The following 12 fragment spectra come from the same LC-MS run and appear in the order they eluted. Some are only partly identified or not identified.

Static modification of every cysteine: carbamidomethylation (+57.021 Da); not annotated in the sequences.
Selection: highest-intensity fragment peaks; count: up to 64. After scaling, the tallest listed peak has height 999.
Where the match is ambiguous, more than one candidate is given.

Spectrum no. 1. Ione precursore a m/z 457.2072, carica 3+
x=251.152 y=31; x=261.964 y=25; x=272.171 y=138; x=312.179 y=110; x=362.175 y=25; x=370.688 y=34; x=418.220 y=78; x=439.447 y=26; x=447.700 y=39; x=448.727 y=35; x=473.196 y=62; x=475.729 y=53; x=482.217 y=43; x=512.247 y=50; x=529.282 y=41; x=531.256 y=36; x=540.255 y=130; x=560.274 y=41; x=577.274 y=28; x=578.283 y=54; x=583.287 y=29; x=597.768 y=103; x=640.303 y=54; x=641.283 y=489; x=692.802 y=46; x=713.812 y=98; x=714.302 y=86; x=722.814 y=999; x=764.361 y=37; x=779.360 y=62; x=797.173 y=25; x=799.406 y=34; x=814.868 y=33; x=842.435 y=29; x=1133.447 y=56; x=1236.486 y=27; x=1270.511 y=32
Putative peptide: no peptide assigned
Precursor neutral mass: 1368.600 Da

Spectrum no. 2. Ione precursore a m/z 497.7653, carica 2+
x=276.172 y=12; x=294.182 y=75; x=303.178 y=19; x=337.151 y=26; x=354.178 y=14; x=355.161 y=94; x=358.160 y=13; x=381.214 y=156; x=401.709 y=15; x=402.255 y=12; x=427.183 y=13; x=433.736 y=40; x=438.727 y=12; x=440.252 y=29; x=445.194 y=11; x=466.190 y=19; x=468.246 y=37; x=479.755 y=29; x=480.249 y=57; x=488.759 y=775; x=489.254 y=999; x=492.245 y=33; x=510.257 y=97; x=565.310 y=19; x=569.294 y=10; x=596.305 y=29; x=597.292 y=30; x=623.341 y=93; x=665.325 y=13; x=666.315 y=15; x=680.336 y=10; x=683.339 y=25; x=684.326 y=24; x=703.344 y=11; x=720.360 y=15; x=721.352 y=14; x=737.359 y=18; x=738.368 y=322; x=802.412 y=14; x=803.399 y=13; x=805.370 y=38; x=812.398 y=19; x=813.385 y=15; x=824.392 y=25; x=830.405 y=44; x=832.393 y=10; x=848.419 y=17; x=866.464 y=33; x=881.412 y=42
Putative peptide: not identified
Precursor neutral mass: 993.516 Da
Some peaks fit a peptide that may have been co-isolated: LGSGDYVAGR/2 at m/z 497.75, with y3 = 303.178 | y5 = 565.310 | y6 = 680.336 | y7 = 737.359 | y8 = 824.392 | y9 = 881.412

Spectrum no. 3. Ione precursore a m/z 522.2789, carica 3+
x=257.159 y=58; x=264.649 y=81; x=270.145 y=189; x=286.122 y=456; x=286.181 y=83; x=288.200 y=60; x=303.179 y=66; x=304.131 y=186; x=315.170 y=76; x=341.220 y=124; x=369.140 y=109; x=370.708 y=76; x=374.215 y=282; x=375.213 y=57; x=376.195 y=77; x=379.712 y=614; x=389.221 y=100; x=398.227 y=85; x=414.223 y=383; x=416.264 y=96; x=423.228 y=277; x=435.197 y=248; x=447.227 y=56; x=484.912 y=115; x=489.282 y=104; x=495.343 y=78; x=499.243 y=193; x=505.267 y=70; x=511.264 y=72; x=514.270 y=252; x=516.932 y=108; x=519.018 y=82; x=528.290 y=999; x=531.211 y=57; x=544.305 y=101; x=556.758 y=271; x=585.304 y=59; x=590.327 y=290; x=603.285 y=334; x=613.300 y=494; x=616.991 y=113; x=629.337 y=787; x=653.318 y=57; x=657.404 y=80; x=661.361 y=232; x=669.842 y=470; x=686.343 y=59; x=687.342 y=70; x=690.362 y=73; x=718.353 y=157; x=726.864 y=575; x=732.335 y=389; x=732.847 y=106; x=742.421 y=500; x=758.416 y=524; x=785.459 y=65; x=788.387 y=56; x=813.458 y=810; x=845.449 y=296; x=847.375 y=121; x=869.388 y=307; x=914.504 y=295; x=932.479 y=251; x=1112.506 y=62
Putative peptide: none found
Precursor neutral mass: 1563.815 Da
Some peaks fit a peptide that may have been co-isolated: MTALTPQQR/2 at m/z 523.28, with y2 = 303.179 | b3 = 304.131 | y4 = 528.290 | y5 = 629.337 | y6 = 742.421 | y7 = 813.458 | y8 = 914.504

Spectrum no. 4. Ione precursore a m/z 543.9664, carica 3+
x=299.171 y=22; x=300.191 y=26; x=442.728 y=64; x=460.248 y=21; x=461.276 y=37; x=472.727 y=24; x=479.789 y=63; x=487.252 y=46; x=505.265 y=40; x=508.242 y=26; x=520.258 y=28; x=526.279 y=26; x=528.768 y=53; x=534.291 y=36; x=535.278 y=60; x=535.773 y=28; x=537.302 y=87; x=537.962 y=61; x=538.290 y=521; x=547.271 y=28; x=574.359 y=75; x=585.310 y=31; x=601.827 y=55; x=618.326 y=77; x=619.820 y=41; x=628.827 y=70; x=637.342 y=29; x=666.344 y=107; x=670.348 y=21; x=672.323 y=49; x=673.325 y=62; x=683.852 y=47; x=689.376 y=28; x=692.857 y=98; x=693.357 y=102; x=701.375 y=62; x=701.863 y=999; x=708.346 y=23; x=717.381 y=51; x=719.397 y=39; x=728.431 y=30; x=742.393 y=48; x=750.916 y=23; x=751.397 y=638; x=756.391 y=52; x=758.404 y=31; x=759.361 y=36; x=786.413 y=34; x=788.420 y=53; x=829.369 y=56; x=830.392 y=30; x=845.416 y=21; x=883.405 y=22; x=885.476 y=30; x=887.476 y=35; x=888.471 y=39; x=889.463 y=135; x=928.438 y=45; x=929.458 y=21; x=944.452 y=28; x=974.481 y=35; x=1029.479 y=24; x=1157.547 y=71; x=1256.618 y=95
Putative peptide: unknown
Precursor neutral mass: 1628.877 Da

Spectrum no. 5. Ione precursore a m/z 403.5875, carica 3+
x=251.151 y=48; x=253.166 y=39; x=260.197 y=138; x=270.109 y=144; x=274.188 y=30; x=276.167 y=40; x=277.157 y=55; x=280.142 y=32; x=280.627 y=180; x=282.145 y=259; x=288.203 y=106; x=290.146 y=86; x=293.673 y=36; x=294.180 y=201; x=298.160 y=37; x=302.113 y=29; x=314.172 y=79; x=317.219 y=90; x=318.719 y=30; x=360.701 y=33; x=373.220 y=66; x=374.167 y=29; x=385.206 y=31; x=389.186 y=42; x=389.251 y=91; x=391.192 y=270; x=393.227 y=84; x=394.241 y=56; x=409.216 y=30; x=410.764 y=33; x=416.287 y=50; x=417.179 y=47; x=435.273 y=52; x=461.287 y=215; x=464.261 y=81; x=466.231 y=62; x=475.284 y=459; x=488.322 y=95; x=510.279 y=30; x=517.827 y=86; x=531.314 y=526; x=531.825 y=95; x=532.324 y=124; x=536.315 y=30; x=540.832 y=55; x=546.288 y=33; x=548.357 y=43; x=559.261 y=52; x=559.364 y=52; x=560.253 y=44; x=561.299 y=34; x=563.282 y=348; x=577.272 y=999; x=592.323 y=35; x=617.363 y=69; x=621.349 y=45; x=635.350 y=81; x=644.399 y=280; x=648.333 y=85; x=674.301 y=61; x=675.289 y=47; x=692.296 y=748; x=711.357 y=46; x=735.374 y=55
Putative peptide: LRIPRPSEIK (possible, 55%); else something else (possible, 45%)
Precursor neutral mass: 1207.741 Da
Fragment annotation: b2-NH3 = 253.166 | y2 = 260.197 | y7^3+ = 276.167 | b5^2+ = 318.719 | b7^2+ = 410.764 | b8^2+ = 475.284 | b9^2+ = 531.825 | b9^2+ isotope = 532.324

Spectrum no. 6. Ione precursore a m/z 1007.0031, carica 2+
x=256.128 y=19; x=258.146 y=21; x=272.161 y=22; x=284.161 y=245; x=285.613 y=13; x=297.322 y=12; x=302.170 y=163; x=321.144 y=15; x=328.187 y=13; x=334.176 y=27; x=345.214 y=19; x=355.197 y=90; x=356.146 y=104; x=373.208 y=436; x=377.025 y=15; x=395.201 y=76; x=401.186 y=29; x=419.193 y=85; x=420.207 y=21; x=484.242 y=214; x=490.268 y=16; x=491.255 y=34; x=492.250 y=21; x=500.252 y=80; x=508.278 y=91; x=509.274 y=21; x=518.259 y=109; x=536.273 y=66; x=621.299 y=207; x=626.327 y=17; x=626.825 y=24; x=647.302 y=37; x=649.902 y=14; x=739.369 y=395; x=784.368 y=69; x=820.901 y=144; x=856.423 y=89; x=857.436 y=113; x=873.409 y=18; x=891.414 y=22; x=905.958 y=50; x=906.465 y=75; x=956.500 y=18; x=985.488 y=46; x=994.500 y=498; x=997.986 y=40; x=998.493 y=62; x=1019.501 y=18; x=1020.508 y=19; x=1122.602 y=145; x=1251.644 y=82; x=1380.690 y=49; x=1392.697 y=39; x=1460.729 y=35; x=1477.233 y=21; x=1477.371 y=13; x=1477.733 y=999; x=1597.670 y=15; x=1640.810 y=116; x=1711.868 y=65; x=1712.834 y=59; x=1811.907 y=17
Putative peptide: no peptide assigned
Precursor neutral mass: 2011.992 Da

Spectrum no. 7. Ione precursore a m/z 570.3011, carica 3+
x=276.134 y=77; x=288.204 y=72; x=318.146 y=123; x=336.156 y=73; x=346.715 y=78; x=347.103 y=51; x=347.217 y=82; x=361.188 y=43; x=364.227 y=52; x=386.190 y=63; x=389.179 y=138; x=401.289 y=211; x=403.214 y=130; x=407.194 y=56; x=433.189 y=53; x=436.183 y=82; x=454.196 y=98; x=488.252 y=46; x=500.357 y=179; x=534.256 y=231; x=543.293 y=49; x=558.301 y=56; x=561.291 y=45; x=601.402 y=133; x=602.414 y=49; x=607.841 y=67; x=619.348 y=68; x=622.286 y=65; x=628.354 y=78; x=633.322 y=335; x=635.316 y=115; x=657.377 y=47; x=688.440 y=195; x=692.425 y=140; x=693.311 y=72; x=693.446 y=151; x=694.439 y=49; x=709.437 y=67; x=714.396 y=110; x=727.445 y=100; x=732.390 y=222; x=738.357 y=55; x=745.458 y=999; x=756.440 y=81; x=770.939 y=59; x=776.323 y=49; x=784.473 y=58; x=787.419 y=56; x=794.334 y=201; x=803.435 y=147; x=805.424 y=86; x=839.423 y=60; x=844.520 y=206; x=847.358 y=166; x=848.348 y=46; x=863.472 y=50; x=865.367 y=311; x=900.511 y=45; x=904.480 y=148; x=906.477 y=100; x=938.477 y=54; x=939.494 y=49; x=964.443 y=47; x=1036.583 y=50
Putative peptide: NGPPSPGEGAVGSTVLLR isolated at M+1 (likely, 80%); else something else (unlikely, 20%)
Precursor neutral mass: 1707.881 Da (M+1 peak)
Fragment annotation: y2 = 288.204 | y7-H2O^2+ = 364.227 | y3 = 401.289 | b5-NH3 = 436.183 | y4 = 500.357 | y5 = 601.402 | y13-H2O^2+ = 619.348 | y13^2+ = 628.354 | y6 = 688.440 | y7-H2O = 727.445 | y7 = 745.458 | b9-NH3 = 776.323 | y8 = 844.520 | b10-NH3 = 847.358

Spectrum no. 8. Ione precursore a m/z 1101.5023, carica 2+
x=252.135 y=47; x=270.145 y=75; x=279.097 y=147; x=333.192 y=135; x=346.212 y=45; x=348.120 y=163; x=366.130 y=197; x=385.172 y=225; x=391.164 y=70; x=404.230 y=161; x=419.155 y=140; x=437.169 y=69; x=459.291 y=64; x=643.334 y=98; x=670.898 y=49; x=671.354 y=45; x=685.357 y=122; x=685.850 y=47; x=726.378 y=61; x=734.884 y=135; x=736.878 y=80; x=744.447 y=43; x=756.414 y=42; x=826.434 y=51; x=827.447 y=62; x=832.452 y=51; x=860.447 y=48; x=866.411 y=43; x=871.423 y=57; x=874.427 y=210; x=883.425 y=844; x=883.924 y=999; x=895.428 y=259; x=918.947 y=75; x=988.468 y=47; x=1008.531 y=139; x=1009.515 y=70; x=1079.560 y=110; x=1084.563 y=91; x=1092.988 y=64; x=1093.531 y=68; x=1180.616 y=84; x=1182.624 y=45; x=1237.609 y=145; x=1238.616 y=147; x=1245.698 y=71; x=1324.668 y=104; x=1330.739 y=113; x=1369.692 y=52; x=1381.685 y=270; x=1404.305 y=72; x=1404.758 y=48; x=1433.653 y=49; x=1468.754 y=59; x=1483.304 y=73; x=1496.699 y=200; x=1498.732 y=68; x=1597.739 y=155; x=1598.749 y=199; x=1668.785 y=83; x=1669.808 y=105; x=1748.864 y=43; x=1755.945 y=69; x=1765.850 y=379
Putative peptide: not identified
Precursor neutral mass: 2200.990 Da

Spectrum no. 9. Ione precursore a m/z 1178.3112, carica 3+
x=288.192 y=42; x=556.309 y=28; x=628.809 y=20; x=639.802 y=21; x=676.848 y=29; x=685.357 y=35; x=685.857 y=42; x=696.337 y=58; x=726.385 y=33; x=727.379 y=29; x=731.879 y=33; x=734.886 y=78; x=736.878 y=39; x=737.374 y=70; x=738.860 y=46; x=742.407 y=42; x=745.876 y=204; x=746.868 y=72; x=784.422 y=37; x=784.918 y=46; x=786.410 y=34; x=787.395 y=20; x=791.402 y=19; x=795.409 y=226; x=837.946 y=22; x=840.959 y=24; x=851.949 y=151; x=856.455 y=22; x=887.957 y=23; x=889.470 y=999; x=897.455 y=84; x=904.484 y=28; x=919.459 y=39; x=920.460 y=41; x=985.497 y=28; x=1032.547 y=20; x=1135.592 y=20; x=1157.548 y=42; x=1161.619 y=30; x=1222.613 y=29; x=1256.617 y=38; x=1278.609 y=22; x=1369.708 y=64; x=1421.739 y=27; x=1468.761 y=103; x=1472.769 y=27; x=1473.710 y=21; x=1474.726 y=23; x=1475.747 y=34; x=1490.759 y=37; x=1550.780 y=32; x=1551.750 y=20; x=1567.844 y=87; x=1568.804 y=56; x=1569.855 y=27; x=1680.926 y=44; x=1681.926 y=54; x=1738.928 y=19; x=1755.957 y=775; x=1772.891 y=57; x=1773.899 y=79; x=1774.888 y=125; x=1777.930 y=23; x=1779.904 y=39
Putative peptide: none found
Precursor neutral mass: 3531.912 Da

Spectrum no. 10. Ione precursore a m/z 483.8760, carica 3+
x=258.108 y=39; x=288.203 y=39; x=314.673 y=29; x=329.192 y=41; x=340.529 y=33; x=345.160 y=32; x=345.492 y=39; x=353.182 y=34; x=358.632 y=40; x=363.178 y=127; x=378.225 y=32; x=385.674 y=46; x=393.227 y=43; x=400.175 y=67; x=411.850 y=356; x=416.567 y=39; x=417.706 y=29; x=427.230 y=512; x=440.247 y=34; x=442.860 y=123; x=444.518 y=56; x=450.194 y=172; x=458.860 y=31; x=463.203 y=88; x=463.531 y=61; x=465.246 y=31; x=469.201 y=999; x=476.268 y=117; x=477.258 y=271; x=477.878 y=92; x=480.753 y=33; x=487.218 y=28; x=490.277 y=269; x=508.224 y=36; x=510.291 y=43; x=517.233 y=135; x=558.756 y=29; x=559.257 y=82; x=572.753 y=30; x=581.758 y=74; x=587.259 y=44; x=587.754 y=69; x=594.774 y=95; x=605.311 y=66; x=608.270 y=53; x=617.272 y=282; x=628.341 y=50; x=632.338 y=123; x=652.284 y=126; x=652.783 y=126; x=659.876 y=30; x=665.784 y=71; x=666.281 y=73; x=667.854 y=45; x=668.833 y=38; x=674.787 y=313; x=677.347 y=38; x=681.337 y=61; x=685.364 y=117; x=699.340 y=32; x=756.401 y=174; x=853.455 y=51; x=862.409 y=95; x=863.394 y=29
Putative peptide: not identified
Precursor neutral mass: 1448.606 Da

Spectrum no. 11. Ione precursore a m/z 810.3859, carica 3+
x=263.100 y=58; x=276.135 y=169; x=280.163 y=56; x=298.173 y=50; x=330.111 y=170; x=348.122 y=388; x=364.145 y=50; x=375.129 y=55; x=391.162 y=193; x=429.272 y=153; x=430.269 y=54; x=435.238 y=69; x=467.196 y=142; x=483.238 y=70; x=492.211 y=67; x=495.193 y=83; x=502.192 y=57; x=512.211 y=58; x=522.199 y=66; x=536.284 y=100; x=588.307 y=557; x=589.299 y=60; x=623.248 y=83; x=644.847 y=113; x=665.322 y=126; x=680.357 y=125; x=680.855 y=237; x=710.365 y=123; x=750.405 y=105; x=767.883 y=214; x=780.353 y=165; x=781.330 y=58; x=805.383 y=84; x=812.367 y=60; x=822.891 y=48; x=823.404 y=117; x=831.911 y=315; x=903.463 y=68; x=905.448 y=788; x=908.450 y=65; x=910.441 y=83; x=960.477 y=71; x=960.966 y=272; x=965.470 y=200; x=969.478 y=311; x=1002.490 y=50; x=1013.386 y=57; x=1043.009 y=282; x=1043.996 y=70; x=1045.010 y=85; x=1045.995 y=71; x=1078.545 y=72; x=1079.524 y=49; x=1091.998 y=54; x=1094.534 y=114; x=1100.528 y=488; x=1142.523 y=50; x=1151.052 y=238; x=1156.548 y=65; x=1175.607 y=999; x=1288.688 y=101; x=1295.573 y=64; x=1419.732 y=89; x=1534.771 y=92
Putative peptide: no confident match
Precursor neutral mass: 2428.136 Da

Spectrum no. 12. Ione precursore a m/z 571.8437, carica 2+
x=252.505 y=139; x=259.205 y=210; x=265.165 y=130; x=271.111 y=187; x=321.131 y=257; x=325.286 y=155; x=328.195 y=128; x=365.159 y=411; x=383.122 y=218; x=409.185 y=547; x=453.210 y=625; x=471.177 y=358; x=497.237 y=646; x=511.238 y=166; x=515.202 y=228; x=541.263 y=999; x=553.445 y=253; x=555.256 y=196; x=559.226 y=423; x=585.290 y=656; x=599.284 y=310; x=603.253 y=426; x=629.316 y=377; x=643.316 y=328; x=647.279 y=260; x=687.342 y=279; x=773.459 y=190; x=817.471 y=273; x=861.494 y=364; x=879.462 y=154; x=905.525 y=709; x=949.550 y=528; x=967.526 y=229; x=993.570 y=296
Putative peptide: unknown
Precursor neutral mass: 1141.673 Da

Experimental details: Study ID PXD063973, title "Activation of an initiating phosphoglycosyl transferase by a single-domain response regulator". The material is from Myxococcus xanthus DK 1622. The sample: strain: DK1622 background; material: cells. Protease: trypsin. Tandem mass spectra were obtained on Orbitrap Exploris 480 by means of HCD fragmentation.